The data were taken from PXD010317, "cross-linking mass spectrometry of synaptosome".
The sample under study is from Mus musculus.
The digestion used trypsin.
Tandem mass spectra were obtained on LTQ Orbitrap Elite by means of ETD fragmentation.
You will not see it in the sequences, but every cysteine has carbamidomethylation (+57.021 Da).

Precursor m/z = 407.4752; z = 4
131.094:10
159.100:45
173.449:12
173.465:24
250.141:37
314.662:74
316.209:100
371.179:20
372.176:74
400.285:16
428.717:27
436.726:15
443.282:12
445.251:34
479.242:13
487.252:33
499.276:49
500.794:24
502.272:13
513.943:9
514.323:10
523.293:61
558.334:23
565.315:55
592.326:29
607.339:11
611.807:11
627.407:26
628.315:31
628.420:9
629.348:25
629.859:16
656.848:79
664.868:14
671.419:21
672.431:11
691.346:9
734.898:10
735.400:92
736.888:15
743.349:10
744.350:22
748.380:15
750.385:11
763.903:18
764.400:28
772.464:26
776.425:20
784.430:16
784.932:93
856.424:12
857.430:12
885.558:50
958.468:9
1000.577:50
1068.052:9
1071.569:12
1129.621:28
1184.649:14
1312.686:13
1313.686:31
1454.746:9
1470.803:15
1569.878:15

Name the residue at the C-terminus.
Arginine (R)

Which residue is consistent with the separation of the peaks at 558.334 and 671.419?
For a gap of 113.085, the match is leucine or isoleucine (L/I), with residue mass 113.084.

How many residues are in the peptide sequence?
Peptide length = 14 residues.

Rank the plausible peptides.
AARELLTLDEKDPR
Certainty: 99%
Could also be: n/a

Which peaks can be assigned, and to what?
- c3, 316.21
- c13++, 735.40
- z11++, 656.85
- z5++, 314.66
- z6++, 372.18
- c10++, 565.32
- c9, 1000.58
- c8, 885.56
- z4, 499.28
- z1, 159.10
- z4++, 250.14
- c4, 445.25
- z5, 628.32
- z11+H, 1313.69
- z10++, 592.33
- c10, 1129.62
- z7++, 428.72
- c7, 772.46
- c9++, 500.79
- c5, 558.33
- z6+H, 744.35
- c6, 671.42
- z3, 371.18
- z10+H, 1184.65
- z8++, 479.24
- z11, 1312.69
- z7+H, 857.43
- c8++, 443.28
- z9+H, 1071.57
- z7, 856.42
- z12++, 734.90
- z6, 743.35
- z13+++, 513.94